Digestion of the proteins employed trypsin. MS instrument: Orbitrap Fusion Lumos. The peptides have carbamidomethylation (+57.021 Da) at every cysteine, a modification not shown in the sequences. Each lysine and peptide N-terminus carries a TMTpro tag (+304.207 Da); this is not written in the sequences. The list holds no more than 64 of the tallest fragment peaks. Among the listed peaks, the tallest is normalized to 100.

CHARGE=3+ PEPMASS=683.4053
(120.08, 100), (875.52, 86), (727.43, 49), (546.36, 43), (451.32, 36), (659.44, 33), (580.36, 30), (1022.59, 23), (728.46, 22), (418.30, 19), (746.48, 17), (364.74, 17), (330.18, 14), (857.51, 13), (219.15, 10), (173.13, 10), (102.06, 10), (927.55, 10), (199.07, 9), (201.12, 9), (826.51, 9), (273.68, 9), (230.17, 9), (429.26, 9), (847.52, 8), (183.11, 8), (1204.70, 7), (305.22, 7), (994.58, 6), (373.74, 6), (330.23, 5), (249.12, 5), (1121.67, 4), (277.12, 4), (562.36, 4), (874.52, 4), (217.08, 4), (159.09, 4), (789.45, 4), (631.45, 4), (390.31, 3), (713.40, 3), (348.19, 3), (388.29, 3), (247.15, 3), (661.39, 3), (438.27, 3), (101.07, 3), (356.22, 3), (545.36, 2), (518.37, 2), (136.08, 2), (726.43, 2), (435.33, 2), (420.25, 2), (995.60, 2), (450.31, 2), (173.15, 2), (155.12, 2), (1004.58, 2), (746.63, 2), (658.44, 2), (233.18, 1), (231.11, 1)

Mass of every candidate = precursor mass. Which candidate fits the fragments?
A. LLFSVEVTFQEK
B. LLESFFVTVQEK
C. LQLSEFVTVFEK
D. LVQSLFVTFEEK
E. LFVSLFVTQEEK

Answer: C (LQLSEFVTVFEK). Ion matches (b and y): 3 for A, 3 for B, 12 for C, 3 for D and 3 for E.

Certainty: 99%
Marked peaks:
120.08 immonium F
875.52 b5+
727.43 y3+
546.36 b2+
451.32 y1+
659.44 b3+
580.36 y2+
1022.59 b6+
418.30 b1+
746.48 b4+
330.18 internal FVT-H2O
857.51 b5-H2O+
219.15 internal FV-CO
173.13 internal LS-CO
102.06 immonium E
927.55 y5+
199.07 internal SE-H2O
201.12 internal LS
826.51 y4+
847.52 a5+
183.11 internal LS-H2O
1204.70 b8-H2O+
305.22 intact tag
249.12 internal EF-CO
1121.67 b7+
277.12 internal EF
562.36 y2-H2O+
217.08 internal SE
631.45 a3+
390.31 a1+
348.19 internal FVT
247.15 internal FV
101.07 immonium Q
518.37 a2+
1004.58 b6-H2O+